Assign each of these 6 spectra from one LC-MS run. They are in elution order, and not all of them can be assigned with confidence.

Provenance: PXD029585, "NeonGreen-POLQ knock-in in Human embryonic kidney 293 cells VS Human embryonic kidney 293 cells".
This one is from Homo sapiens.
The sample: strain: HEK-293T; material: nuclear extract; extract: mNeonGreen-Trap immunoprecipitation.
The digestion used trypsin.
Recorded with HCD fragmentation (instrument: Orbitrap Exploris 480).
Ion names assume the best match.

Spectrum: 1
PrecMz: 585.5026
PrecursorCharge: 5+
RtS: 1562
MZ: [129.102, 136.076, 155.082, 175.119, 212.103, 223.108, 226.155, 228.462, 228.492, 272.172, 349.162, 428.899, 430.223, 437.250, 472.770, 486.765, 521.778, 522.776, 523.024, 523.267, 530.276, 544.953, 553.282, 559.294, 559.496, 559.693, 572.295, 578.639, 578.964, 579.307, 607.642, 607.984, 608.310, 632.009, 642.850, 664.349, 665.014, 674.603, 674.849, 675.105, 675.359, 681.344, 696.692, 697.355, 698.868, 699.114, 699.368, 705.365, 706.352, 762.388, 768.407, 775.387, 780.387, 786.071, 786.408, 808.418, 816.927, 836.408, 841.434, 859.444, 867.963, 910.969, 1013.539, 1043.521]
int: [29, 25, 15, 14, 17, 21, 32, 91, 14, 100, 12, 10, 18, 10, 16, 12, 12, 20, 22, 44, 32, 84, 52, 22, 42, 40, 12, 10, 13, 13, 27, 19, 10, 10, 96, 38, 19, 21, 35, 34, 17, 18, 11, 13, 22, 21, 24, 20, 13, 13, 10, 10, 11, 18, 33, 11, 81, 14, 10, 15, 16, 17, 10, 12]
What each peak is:
272.17: y2
642.85: y12++
544.95: y16+++
816.93: y16++
559.50: y30^5 13C
559.69: y30^5 13C2
664.35: y20+++
786.41: y25+++ 13C
530.28: y10++
607.64: y18+++
559.29: y30^5
786.07: y25+++
212.10: int(PGG)
910.97: y18++
175.12: y1
836.41: b10
349.16: int(PGGH)
696.69: y21+++
808.42: y16-NH3++
437.25: int(PGGPK)
578.64: y17+++
428.90: y12+++
768.41: y15++
Candidate: MPGGPKPGGGPGLSTPGGHPKPPHRGGGEPR 90%
Modifications: none
Error: -0.6 ppm
Explained intensity: 47%
Protein's organism: Homo sapiens

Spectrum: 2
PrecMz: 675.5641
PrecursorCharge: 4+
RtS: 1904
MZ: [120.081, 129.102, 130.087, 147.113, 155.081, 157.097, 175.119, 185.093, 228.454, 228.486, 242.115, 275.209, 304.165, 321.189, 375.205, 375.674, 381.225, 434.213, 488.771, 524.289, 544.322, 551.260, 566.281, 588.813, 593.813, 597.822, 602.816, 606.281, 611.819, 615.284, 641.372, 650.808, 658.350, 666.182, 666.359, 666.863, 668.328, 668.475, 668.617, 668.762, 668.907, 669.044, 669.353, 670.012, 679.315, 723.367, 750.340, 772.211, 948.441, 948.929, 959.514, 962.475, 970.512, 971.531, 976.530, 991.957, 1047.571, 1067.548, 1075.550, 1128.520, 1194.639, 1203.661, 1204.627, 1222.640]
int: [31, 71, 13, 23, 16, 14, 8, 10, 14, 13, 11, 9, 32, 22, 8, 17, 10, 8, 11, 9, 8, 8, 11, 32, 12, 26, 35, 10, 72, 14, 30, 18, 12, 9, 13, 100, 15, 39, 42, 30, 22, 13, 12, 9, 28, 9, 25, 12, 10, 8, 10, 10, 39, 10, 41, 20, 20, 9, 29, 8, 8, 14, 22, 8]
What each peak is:
129.10: y1-H2O
120.08: F immonium
641.37: y6
147.11: y1
321.19: y6++
991.96: y19++
155.08: b2-H2O
130.09: y1-NH3
242.12: b3-H2O
948.44: y18++
544.32: y5
1128.52: y22++
Candidate: ATSPSSSVSGDFDDGHHSVSTPGPSRK 60%

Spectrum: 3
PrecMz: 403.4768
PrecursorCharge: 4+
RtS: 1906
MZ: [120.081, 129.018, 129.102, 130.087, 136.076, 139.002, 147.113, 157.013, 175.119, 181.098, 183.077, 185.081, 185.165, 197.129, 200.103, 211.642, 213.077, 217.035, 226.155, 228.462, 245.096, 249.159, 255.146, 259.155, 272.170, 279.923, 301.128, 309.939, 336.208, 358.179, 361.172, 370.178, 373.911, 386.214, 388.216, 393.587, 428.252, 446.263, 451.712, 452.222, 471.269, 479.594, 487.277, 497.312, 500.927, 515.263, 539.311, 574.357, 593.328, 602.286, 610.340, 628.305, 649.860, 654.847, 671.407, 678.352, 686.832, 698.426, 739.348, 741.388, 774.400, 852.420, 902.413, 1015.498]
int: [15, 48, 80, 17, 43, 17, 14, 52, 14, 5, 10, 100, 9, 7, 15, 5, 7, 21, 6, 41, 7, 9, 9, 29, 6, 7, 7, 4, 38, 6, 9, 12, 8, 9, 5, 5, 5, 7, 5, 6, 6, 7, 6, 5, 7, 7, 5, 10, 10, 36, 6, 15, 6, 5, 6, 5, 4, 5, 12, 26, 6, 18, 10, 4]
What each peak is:
129.10: y1-H2O
336.21: y6++
130.09: y1-NH3
200.10: b2
147.11: y1
574.36: y5
183.08: b2-NH3
446.26: y4
649.86: y11++
671.41: y6
471.27: y12+++
428.25: y4-H2O
Candidate: AQINIREDPKEGIK 90%
Modifications: none
Error: -0.4 ppm
Explained intensity: 22%
Likely co-fragmented peptide: LKPM[Oxidation]LIYHSENPR [z=4] - y1 175.12, y2 272.17, y3 386.21, y5 602.29, y6 739.35, y7 902.41, y8 1015.50

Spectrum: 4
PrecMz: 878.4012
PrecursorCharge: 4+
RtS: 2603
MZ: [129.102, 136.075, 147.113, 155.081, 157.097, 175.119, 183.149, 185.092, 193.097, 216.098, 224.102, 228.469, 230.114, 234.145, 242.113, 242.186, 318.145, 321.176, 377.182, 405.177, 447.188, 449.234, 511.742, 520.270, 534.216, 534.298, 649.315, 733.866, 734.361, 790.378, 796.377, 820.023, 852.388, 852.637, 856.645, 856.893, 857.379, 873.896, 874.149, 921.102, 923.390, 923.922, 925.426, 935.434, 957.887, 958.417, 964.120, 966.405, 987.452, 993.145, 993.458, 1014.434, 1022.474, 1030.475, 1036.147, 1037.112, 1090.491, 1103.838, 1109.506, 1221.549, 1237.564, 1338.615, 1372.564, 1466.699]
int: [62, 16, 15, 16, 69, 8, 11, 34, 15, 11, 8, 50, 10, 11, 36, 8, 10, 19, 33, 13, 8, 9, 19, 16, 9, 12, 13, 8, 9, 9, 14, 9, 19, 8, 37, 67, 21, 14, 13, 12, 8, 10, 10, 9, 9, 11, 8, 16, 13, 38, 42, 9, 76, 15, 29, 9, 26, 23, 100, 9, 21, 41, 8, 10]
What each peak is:
1109.51: y10
1022.47: y9
157.10: a2
856.89: y30++++ 13C
129.10: y1-H2O
1338.62: y12
856.65: y30++++
242.11: b3
185.09: b2
377.18: a4
1036.15: y27+++
1090.49: y28+++
1237.56: y11
321.18: y3
511.74: y9++
136.08: Y immonium
155.08: int(PG)
966.41: b17++
520.27: y5
147.11: y1
796.38: y7
873.90: prec-H2O++++
405.18: b4
649.32: y6
874.15: prec-NH3++++
921.10: y24+++
234.15: y2
216.10: int(SQ)
318.15: int(PGY)
1466.70: y13
925.43: y8
230.11: int(TQ)
534.22: b5
957.89: b17-NH3++
734.36: y13++ 13C
1014.43: b18-NH3++
449.23: y4
1372.56: b12
733.87: y13++
242.19: int(LK)
224.10: b3-H2O
447.19: int(PGYE)
964.12: y25+++
Candidate: SPGYESESSRYESQNTELKTQSPEFEAQSSK 99%
Modifications: none
Error: +1.4 ppm
Explained intensity: 74%
Protein's organism: Homo sapiens

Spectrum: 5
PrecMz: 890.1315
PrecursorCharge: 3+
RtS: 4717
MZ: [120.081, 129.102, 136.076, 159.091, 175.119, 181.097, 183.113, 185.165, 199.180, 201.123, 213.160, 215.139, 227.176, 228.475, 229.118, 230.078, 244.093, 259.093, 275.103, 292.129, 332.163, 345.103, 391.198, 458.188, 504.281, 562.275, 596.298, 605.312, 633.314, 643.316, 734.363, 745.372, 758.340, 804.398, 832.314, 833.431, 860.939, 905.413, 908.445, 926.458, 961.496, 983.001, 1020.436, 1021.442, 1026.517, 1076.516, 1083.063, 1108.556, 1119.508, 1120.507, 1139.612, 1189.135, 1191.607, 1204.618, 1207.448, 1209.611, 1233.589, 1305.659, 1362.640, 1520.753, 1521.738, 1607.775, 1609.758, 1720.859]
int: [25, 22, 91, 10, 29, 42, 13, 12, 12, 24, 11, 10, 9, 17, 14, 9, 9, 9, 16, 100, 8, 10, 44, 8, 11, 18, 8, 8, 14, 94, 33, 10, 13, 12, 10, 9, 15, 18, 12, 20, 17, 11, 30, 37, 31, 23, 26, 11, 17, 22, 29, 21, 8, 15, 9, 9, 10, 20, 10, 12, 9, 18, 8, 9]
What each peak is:
292.13: b2
136.08: Y immonium
391.20: b3
734.36: y7
1026.52: y19++
175.12: y1
1083.06: y20++
201.12: int(LS)
1076.52: y10
1189.14: y22++
1305.66: y12
926.46: y17++
1607.78: y15
562.28: y5
961.50: y9
275.10: b2-NH3
1204.62: y11
860.94: y16++
633.31: y6
183.11: int(LS-H2O)
199.18: int(LL-CO)
804.40: y15++
185.17: int(VL-CO)
1520.75: y14
504.28: b4
213.16: int(VL)
983.00: y18++
244.09: int(DQ)
1720.86: y16
833.43: y8
227.18: int(LL)
332.16: int(SLM)
Candidate: YQVLLSLMLSSQTKDQVTAGAMQR 99%
Modifications: none
Error: +0.1 ppm
Explained intensity: 56%
Protein's organism: Homo sapiens
Likely co-fragmented peptide: EVEETDEMDQVELVDFDPNQER [z=3] - b2 229.12, y5 643.32, y6 758.34, y7 905.41, y8 1020.44, y9 1119.51

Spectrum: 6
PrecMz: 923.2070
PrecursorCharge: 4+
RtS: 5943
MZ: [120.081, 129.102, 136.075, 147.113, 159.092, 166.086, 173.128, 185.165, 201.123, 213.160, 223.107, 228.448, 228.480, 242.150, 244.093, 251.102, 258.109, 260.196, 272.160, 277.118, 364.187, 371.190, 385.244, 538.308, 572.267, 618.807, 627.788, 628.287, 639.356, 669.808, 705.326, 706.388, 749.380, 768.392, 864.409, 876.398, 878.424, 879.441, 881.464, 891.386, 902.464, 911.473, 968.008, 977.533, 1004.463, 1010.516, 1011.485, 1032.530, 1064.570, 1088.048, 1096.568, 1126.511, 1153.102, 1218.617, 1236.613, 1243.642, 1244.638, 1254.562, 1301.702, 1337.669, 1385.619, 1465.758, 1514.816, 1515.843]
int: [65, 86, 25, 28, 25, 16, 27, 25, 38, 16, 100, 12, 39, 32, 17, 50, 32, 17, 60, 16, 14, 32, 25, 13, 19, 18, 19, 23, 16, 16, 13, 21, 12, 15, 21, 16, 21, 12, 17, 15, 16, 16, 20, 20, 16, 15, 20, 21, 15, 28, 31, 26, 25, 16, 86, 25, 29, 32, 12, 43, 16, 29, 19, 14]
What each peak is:
223.11: a2
129.10: y1-H2O
1236.61: y10
120.08: F immonium
251.10: b2
1337.67: y11
258.11: int(QE)
1254.56: b10
371.19: int(LQE)
242.15: int(LQ)
1096.57: y18++
1465.76: y12
1088.05: y18-NH3++
147.11: y1
1126.51: b9
136.08: Y immonium
1153.10: y19++
628.29: b10++ 13C
1032.53: y17++
864.41: b7
1011.49: b8
968.01: y16++
627.79: b10++
618.81: y10++
260.20: y2
244.09: int(QD)
881.46: y7
911.47: y15++
639.36: y5
1385.62: b11
1218.62: y20++
902.46: y15-H2O++
1010.52: y8
768.39: y6
364.19: b3
538.31: y4
749.38: b6
Candidate: SYLEKQDFDQMLQEIQEVKTPEELETFMLK 99%
Modifications: none
Error: +2.6 ppm
Explained intensity: 65%
Protein's organism: Homo sapiens